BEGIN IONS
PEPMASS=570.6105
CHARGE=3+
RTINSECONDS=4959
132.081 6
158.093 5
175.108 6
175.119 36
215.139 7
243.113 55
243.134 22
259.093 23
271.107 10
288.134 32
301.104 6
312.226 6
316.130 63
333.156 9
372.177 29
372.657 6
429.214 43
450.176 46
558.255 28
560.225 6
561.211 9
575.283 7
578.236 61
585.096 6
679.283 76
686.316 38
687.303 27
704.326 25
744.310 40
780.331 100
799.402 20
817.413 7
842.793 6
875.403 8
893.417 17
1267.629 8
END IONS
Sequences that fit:
1) [+57.0215]-QFLEELLTTQC[+57.0215]DR, 0.40
Precursor neutral mass: 1708.810 Da
Marked peaks: 158.093: a1, 175.119: y1, 215.139: int(LT), 243.134: int(LE), 259.093: int(EE), 316.130: b2-NH3, 333.156: b2, 372.177: int(LEE), 429.214: b3-NH3, 450.176: y3, 558.255: b4-NH3, 560.225: y4-H2O, 561.211: y4-NH3, 575.283: b4, 578.236: y4, 679.283: y5, 686.316: b5-H2O, 687.303: b5-NH3, 704.326: b5, 780.331: y6, 799.402: b6-H2O, 817.413: b6, 875.403: y7-H2O, 893.417: y7

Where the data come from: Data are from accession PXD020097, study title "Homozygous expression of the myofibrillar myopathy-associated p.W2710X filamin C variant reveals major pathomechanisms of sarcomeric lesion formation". The sample was prepared from Mus musculus. Recorded for this sample: material: soleus muscle fiber sarcoplasm, laser-microdissected; extract: tryptic digest. The enzyme used for digestion was trypsin. The measurements were made on Q Exactive.